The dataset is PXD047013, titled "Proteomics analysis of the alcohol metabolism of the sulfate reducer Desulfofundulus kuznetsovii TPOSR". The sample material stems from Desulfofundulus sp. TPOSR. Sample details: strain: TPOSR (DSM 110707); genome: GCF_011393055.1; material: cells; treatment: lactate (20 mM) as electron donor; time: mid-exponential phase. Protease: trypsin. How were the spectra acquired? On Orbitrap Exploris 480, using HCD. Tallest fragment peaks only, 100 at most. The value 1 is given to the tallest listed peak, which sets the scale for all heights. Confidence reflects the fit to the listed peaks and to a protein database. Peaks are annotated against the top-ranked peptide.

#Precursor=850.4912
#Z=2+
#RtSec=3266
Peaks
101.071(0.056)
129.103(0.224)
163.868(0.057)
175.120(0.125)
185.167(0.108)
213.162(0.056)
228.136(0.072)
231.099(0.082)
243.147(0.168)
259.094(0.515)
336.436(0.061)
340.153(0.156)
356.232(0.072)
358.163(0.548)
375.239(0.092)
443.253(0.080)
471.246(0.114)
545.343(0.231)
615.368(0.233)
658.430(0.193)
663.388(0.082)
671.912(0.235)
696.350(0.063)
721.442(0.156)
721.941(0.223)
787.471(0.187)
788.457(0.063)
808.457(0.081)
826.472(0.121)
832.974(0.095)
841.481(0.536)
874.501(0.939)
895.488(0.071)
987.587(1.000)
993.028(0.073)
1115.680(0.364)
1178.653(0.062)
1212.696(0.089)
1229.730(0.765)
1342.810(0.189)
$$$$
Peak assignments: 175.120 (y1 +R) | 375.239 (y3 +SL) | 545.343 (y5 +GL) | 658.430 (y6 +L) | 787.471 (y7 +E) | 874.501 (y8 +S) | 987.587 (y9 +L) | 1115.680 (y10 +K) | 1229.730 (y11 +N) | 615.368 (y11(2+)) | 1342.810 (y12 +I) | 671.912 (y12(2+)) | 721.442 (y13(2+) +V) | 259.094 (b2 +EE) | 358.163 (b3 +V) | 471.246 (b4 +I) | 826.472 (b7 +NKL) | 1212.696 (y11-17) | 663.388 (y12-17(2+)) | 340.153 (b3-18) | 808.457 (b7-18) | 895.488 (b8-18) | 231.099 (a2) | 443.253 (a4) | 841.481 (prec-18(2+)) | 185.167 (int(VI-28)) | 213.162 (int(VI)) | 228.136 (int(IN)) | 243.147 (int(NK)) | 356.232 (int(INK)) | 721.941 (y13(2+) iso1)
Peptide matches:
#1 EEVINKLSELGLSLR (99%)
Elemental formula: C74H130N20O25
Calculated monoisotopic mass: 1698.9516 Da
Precursor mass error: +9.6 ppm
Backbone bonds with an ion: 11 of 14
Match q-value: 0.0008
Specificity: one end was not made by the enzyme